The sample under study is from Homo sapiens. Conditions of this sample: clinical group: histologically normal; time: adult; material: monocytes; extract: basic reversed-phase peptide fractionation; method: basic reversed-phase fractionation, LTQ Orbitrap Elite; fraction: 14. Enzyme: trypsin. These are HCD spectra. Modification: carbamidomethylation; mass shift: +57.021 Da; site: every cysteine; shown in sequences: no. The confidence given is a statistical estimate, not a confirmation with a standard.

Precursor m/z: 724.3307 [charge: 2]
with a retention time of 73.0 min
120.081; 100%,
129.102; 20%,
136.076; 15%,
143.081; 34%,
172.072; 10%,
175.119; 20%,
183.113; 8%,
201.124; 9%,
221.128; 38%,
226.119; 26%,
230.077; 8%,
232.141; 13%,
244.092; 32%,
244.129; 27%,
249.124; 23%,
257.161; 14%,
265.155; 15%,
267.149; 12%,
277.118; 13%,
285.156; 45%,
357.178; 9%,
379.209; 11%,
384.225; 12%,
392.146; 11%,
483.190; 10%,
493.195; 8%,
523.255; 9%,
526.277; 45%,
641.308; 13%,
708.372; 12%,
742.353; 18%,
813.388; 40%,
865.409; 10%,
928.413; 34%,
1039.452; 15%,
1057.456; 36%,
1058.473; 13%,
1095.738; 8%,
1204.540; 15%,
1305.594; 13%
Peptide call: [+43.0058]-VTFEDATDFFGR (0.99)
Modified residues: carbamylation on the N-terminus
Elemental formula: C65H90N16O22
Monoisotopic mass: 1446.6416 Da
Mass error: +3.7 ppm
Matched intensity: 66%
Protein match: Nuclear receptor 2C2-associated protein (NR2C2AP, Q86WQ0)
Taxon: Homo sapiens
Assigned peaks: 175.119 -> y1; 232.141 -> y2; 379.209 -> y3; 526.277 -> y4; 641.308 -> y5; 742.353 -> y6; 813.388 -> y7; 928.413 -> y8; 1057.456 -> y9; 1204.540 -> y10; 143.081 -> b1; 244.129 -> b2; 1039.452 -> y9-H2O; 226.119 -> b2-H2O; 221.128 -> int TF-CO; 249.124 -> int TF; 277.118 -> int FE; 392.146 -> int FED; 493.195 -> int TFED; 120.081 -> F immonium